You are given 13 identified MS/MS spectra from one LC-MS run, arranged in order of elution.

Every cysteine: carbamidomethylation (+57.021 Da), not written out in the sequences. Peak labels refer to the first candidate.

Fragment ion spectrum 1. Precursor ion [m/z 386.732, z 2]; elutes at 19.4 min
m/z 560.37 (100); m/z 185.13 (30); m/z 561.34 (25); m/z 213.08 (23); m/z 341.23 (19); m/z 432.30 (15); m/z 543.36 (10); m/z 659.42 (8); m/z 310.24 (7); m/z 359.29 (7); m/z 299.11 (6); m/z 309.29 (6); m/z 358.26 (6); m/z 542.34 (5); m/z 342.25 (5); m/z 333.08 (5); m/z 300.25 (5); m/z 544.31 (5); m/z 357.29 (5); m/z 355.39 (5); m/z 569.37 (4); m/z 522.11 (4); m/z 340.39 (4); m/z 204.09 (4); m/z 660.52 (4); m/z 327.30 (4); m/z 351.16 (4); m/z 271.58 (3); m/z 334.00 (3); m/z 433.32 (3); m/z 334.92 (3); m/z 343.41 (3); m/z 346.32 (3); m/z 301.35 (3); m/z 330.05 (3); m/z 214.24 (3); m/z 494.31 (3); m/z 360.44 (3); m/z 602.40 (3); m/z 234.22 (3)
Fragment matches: {"y2": 204.09, "y4": 432.30, "y5": 560.37, "y6": 659.42, "b2": 213.08, "b3": 341.23, "b5": 569.37, "y5-18": 542.34, "y5-17": 543.36, "a2": 185.13, "y4 iso1": 433.32, "y5-17 iso1": 544.31, "y5 iso1": 561.34, "y6 iso1": 660.52}
Best candidate: IVQVEGK, 99%
Cleavages seen: 4 of 6 | Neutral mass: 771.449 Da | Order not fixed by the main ion series: V4-E5, G6-K7

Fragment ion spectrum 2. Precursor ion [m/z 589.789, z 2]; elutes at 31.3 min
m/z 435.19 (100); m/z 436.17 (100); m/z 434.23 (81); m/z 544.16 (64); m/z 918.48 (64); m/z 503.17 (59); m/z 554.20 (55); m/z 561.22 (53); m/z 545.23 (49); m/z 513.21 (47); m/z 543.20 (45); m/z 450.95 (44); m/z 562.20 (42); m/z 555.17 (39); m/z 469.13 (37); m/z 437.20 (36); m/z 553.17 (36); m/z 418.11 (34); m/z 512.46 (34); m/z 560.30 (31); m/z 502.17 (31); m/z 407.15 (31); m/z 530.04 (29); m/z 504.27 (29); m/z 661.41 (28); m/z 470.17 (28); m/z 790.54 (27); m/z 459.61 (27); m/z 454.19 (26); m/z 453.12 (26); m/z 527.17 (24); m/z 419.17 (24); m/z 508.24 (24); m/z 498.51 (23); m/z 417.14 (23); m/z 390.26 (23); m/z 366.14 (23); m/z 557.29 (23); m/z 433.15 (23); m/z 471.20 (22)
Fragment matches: {"y4": 434.23, "y6": 661.41, "y7": 790.54, "y8": 918.48, "y4-17": 417.14}
Best candidate: MEQENISLSK, 90%
Cleavages seen: 4 of 9 | Neutral mass: 1177.563 Da | Order not fixed by the main ion series: M1-E2, N5-I6, S7-K10

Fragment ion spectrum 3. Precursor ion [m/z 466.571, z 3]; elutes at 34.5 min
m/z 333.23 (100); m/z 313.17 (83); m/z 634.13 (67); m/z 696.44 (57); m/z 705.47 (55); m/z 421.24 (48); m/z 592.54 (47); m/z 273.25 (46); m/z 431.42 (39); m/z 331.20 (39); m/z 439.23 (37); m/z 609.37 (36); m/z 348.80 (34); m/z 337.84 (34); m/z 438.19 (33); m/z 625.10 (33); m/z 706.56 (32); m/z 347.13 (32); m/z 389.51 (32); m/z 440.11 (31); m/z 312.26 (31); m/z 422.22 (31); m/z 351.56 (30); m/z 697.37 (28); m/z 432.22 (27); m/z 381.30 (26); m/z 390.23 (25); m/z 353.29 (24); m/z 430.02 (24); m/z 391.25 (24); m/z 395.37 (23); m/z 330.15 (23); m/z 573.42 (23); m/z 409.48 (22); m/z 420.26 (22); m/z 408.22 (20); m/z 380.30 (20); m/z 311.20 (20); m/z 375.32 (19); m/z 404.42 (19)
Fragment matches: {"y3": 333.23, "y5": 609.37, "y6": 696.44, "y6^2": 348.80, "y11^2": 634.13, "b5": 573.42, "b7^2": 395.37, "y7-18^2": 404.42, "y6 iso1": 697.37}
Best candidate: MKEIAESYLGEK, 99%
Cleavages seen: 5 of 11 | Neutral mass: 1396.691 Da | Order not fixed by the main ion series: K2-A5, Y8-L9, G10-K12

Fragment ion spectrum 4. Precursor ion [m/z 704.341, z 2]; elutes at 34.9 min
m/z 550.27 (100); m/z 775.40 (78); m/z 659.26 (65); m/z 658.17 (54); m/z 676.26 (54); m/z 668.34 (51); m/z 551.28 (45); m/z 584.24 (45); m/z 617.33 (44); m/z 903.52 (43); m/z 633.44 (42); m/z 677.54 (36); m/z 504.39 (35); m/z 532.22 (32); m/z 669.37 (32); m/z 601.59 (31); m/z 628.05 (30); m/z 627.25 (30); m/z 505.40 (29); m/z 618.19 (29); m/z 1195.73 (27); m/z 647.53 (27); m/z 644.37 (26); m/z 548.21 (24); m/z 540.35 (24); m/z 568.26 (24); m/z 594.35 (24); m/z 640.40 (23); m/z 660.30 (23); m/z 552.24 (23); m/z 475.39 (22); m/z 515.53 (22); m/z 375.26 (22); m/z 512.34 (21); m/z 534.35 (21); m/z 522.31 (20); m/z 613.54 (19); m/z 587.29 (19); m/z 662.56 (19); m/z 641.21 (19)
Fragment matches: {"y3": 375.26, "y4": 504.39, "y7": 775.40, "y8": 903.52, "y10": 1195.73, "b4": 505.40, "y5 or b5": 633.44}
Best candidate: VLEYQAAEEAER, 99%
Cleavages seen: 5 of 11 | Neutral mass: 1406.667 Da | Order not fixed by the main ion series: V1-L2, E3-Y4, A6-E8, A10-R12

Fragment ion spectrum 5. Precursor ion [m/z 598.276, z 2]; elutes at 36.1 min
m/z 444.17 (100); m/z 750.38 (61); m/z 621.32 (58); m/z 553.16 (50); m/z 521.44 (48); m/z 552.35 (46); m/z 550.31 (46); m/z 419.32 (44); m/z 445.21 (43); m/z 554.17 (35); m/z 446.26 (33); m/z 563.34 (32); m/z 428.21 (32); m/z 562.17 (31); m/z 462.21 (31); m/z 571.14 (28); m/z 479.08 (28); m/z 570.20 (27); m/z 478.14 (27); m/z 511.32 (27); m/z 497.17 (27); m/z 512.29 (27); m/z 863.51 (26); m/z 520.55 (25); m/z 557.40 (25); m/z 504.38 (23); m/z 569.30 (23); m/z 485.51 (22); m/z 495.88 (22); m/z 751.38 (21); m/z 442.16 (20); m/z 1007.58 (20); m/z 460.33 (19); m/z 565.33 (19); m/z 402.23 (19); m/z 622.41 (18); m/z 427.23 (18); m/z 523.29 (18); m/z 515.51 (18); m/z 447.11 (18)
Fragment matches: {"y4": 419.32, "y5": 550.31, "y6": 621.32, "y7": 750.38, "y8": 863.51, "y10": 1007.58, "y10^2": 504.38, "y4-17": 402.23, "b5-18": 428.21, "y6 iso1": 622.41, "y7 iso1": 751.38}
Best candidate: GMGSLEAMSQGK, 99%
Cleavages seen: 6 of 11 | Neutral mass: 1194.537 Da | Order not fixed by the main ion series: G1-M2, G3-S4, S9-K12

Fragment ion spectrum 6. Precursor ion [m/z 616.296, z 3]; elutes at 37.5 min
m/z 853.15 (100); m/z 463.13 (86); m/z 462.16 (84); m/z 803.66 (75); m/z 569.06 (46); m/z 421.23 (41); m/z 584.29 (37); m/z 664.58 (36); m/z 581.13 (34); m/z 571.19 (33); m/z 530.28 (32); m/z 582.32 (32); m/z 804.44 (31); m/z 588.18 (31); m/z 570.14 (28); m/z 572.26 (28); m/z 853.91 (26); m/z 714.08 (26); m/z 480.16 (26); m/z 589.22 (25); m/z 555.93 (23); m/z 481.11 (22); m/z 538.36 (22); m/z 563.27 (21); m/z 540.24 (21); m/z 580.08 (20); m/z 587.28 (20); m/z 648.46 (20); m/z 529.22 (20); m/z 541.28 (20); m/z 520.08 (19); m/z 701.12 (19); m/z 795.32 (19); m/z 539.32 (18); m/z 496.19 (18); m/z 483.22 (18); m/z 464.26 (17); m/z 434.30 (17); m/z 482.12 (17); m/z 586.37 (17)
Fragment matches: {"y3": 421.23, "y5": 648.46, "y6": 795.32, "y13^2": 803.66, "y14^2": 853.15, "y14^3": 569.06, "b12^2": 664.58, "b13^2": 714.08}
Best candidate: AAVDEDHNVTM[Oxidation]QVFVR, 90%
Cleavages seen: 6 of 15 | Neutral mass: 1845.866 Da | Order not fixed by the main ion series: D4-T10, F14-R16

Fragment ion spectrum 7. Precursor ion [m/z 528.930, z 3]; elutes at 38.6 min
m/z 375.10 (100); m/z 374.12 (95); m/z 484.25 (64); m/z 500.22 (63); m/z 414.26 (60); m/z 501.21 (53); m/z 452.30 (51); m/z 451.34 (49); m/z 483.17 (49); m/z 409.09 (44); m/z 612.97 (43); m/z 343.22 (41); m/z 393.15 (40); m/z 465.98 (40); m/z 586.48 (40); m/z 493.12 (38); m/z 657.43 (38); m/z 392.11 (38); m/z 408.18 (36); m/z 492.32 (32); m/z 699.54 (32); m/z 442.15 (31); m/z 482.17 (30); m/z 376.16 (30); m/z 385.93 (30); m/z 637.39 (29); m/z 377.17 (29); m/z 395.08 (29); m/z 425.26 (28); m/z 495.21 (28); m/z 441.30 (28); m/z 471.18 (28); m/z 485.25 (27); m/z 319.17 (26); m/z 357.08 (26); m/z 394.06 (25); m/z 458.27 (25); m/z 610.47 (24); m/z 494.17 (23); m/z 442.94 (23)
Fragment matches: {"y3": 343.22, "y4": 414.26, "y7^2": 395.08, "b5": 637.39, "b5^2": 319.17, "b9^2": 586.48, "b11^2": 657.43}
Best candidate: RVFYACCLTAAPR, 90%
Cleavages seen: 5 of 12 | Neutral mass: 1583.768 Da | Order not fixed by the main ion series: R1-A5, C7-T9, P12-R13

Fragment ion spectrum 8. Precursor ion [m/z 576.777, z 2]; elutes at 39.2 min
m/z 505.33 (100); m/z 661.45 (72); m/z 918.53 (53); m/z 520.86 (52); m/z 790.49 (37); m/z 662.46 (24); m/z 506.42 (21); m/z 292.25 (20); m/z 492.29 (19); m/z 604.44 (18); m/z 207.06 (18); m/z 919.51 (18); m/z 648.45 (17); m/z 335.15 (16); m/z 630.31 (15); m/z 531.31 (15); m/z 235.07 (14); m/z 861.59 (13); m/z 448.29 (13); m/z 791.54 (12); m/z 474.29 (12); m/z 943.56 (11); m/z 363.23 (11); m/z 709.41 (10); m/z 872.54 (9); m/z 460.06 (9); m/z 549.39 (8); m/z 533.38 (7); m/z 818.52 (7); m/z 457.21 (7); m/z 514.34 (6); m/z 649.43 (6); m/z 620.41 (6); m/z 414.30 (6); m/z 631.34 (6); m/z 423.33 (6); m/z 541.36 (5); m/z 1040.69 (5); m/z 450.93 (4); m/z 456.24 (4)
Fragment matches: {"y2": 335.15, "y3": 448.29, "y4": 505.33, "y5": 604.44, "y6": 661.45, "y7": 790.49, "y8": 861.59, "y9": 918.53, "y9^2": 460.06, "y10^2": 533.38, "b2": 235.07, "b3": 292.25, "b4": 363.23, "b5": 492.29, "b6": 549.39, "b7": 648.45, "b9": 818.52, "y9-18^2": 450.93, "b5-18": 474.29, "b6-18": 531.31, "b7-18": 630.31, "a2": 207.06, "a7": 620.41, "y4 iso1": 506.42, "b7-18 iso1": 631.34, "b7 iso1": 649.43, "y6 iso1": 662.46, "y7 iso1": 791.54, "y9 iso1": 919.51}
Best candidate: SFGAEGVGLCR, 99%
Cleavages seen: 9 of 10 | Neutral mass: 1151.539 Da | Order not fixed by the main ion series: C10-R11

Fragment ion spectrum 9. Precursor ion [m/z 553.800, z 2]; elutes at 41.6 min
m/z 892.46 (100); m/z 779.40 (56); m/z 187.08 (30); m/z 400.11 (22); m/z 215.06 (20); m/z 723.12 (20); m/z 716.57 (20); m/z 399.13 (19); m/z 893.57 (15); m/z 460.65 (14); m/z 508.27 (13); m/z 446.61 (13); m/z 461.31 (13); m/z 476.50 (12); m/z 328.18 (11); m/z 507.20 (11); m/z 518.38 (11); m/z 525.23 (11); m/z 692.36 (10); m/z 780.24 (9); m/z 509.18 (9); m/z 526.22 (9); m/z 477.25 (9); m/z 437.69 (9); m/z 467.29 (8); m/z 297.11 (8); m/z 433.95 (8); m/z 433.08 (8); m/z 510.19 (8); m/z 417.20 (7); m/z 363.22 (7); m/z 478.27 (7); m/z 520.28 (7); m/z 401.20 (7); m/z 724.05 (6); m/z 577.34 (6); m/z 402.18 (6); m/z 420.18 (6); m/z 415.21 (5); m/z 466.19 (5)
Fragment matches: {"y3": 363.22, "y5": 577.34, "y6": 692.36, "y7": 779.40, "y8": 892.46, "b2": 215.06, "b3": 328.18, "b4": 415.21, "a2": 187.08, "y7 iso1": 780.24, "y8 iso1": 893.57}
Best candidate: TLISDTLSEK, 99%
Cleavages seen: 5 of 9 | Neutral mass: 1105.585 Da | Order not fixed by the main ion series: T1-L2, T6-L7, S8-K10

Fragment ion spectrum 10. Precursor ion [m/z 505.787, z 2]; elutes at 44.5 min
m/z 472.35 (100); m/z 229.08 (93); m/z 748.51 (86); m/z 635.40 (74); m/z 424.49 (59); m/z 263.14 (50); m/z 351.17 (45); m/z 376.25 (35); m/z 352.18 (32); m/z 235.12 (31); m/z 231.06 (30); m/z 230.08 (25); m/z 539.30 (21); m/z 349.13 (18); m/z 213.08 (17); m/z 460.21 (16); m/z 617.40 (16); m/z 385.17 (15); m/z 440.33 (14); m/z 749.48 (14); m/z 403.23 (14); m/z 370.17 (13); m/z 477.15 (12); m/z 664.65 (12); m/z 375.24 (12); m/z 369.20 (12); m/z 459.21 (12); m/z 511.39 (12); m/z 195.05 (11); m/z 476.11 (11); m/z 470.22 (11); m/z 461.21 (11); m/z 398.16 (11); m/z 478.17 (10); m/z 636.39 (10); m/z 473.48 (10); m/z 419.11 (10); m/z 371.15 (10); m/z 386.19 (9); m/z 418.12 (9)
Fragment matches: {"y3": 375.24, "y4": 472.35, "y5": 635.40, "y6": 748.51, "b2": 263.14, "b3": 376.25, "b4": 539.30, "y5-18": 617.40, "a2": 235.12, "y4 iso1": 473.48, "y6 iso1": 749.48}
Best candidate: VYLYPSRI, 99%
Cleavages seen: 4 of 7 | Neutral mass: 1009.559 Da | Order not fixed by the main ion series: V1-Y2, S6-I8

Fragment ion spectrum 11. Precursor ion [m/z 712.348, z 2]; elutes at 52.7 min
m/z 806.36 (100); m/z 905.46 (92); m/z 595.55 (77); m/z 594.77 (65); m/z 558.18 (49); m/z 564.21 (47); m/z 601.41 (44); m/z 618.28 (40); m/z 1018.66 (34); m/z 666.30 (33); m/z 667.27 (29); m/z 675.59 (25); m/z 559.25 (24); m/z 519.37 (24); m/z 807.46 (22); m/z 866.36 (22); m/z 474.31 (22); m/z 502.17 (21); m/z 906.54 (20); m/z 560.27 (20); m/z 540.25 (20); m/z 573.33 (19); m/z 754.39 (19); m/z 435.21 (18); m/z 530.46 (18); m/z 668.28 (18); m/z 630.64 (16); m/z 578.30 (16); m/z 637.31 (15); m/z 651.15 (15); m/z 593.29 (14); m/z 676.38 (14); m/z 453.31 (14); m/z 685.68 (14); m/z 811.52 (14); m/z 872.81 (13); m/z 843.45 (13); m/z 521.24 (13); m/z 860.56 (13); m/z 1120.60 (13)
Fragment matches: {"y3": 435.21, "y4": 564.21, "y6": 806.36, "y7": 905.46, "y7^2": 453.31, "y8": 1018.66, "b5": 519.37, "b6": 618.28, "b8": 860.56, "b10": 1120.60, "b5-17": 502.17, "b8-17": 843.45, "y6 iso1": 807.46, "y7 iso1": 906.54}
Best candidate: GANYLVLEEMER, 99%
Cleavages seen: 6 of 11 | Neutral mass: 1422.681 Da | Order not fixed by the main ion series: G1-Y4, L7-E8, E11-R12

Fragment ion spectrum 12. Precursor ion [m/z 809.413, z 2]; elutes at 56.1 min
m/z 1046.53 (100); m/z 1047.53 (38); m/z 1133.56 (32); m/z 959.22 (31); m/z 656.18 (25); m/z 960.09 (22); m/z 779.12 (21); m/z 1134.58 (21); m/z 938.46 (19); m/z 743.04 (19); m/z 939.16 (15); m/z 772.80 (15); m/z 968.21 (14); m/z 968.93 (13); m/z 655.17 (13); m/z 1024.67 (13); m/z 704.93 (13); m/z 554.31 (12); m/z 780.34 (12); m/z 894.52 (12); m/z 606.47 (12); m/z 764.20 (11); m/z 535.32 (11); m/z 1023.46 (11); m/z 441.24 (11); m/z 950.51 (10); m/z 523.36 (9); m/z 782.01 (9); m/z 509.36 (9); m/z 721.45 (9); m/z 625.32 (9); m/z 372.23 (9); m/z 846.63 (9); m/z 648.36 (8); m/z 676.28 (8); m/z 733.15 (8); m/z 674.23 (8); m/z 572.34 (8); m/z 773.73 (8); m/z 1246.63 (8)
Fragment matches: {"y4": 535.32, "y5": 606.47, "y9": 1046.53, "y10": 1133.56, "y11": 1246.63, "b3": 372.23, "b5": 572.34, "b5-18": 554.31, "y9 iso1": 1047.53, "y10 iso1": 1134.58}
Best candidate: IEELSPFPVAEMQK, 90%
Cleavages seen: 5 of 13 | Neutral mass: 1616.811 Da | Order not fixed by the main ion series: I1-E3, P6-V9, E11-K14

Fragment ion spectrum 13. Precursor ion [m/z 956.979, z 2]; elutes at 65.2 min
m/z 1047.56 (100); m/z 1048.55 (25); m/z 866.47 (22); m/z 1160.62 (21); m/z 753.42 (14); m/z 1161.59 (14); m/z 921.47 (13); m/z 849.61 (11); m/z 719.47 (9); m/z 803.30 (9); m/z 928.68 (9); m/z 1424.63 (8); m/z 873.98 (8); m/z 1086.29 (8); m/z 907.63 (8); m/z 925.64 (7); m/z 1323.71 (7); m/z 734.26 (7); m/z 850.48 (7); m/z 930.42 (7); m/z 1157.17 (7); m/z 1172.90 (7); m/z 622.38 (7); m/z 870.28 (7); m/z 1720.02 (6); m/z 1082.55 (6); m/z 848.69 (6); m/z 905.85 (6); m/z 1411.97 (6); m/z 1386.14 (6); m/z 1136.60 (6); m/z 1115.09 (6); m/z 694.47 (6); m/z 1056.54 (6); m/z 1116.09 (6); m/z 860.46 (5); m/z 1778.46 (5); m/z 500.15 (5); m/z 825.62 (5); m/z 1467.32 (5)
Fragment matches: {"y9": 1047.56, "y10": 1160.62, "y11": 1323.71, "y12": 1424.63, "b6": 753.42, "b7": 866.47, "y7-18": 803.30, "y9 iso1": 1048.55, "y10 iso1": 1161.59}
Best candidate: LFDLTYIPETSEDTLR, 90%
Cleavages seen: 4 of 15 | Neutral mass: 1911.943 Da | Order not fixed by the main ion series: L1-L4, P8-R16

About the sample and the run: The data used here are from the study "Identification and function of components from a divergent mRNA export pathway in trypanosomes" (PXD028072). The origin of the sample is Trypanosoma cruzi Dm28c. The proteins had been digested by trypsin. Acquisition instrument: LTQ Orbitrap XL ETD. Fragment masses are of low resolution, good to about 0.5 m/z.